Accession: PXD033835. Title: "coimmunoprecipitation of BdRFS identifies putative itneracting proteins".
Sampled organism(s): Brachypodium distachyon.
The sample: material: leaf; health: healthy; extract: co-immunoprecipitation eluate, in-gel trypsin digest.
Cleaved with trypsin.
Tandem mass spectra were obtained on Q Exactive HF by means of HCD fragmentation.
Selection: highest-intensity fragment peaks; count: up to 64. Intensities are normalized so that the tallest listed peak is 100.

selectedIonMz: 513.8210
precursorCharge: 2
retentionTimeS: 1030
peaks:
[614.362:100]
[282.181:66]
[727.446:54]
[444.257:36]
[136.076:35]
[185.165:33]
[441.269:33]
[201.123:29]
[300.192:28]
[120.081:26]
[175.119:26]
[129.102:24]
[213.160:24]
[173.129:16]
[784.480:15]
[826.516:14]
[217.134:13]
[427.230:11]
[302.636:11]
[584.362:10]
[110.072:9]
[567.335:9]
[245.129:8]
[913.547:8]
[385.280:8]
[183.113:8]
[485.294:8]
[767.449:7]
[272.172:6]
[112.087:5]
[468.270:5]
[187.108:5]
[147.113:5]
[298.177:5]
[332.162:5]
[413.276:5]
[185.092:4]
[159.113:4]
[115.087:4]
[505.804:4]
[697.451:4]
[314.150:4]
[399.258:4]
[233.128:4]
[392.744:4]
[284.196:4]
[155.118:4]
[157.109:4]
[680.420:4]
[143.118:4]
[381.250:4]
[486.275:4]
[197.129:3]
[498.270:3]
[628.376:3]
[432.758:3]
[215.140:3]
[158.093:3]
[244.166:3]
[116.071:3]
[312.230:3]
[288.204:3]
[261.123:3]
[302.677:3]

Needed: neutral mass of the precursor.
1025.627 Da = 2 × (m/z − 1.00728).

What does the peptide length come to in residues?
Residues: 10.

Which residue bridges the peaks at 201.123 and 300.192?
The interval measures 99.069 and matches valine (V), residue mass 99.068.

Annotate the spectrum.
175.119 is y1; 444.257 is y4; 614.362 is y6; 727.446 is y7; 826.516 is y8; 913.547 is y9; 201.123 is b2; 300.192 is b3; 413.276 is b4; 157.109 is y1-H2O; 158.093 is y1-NH3; 427.230 is y4-NH3; 498.270 is y5-NH3; 183.113 is b2-H2O; 282.181 is b3-H2O; 173.129 is a2; 385.280 is a4; 159.113 is int(SV-CO); 185.165 is int(VI-CO); 187.108 is int(SV); 213.160 is int(VI); 284.196 is int(IVA); 312.230 is int(VIV); 381.250 is int(IVAP); 399.258 is int(SVIV); 112.087 is imm R-NH3

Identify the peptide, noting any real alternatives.
LSVIVAPTAR
Certainty: very high

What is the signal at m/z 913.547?
The peak at m/z 913.547 is y9: the last 9 residues (SVIVAPTAR), charge 1+.

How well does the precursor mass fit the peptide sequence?
The calculated value is m/z 513.8189, and the resulting error is +4.0 ppm.